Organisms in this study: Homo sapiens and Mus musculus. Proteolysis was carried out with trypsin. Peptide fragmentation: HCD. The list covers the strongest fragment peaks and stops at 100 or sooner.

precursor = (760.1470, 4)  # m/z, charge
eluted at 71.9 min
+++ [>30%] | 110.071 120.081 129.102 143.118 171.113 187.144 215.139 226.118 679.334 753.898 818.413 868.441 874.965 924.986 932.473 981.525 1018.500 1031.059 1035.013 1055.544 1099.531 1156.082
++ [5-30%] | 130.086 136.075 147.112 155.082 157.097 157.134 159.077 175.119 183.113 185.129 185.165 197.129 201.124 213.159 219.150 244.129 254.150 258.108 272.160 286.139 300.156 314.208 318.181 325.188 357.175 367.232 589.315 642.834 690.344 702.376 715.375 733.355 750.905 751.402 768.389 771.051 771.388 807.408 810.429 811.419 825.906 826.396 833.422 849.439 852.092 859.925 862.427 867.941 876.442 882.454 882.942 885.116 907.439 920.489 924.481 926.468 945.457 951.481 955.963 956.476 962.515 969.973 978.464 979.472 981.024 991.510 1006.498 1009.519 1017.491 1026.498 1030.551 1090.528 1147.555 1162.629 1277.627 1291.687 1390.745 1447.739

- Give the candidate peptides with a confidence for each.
  GLTIVGSVLEGTFLDNHPQAQRAEESIR
Match probability: 99%

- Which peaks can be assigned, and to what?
  y(1) 175.119
y(11)++ 642.834
y(13)++ 768.389
y(14)++ 825.906
y(15)++ 882.454
y(16)++ 955.963
y(17)++ 1006.498
y(18)++ 1035.013
y(18)+++ 690.344
y(19)++ 1099.531
y(19)+++ 733.355
y(20)++ 1156.082
y(20)+++ 771.051
y(23)++ 1277.627
y(23)+++ 852.092
y(24)+++ 885.116
b(2) 171.113
b(3) 272.160
y(4)-NH3++ 244.129
y(18)-NH3++ 1026.498
y(19)-H2O++ 1090.528
y(20)-NH3++ 1147.555
b(3)-H2O 254.150
b(4)-H2O 367.232
b(17)-H2O++ 868.441
a(2) 143.118
int(LEG) 300.156
int(TIV) 314.208
immonium H 110.071
immonium F 120.081
y(20)+++ isotope 771.388

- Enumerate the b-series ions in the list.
  b2 and b3.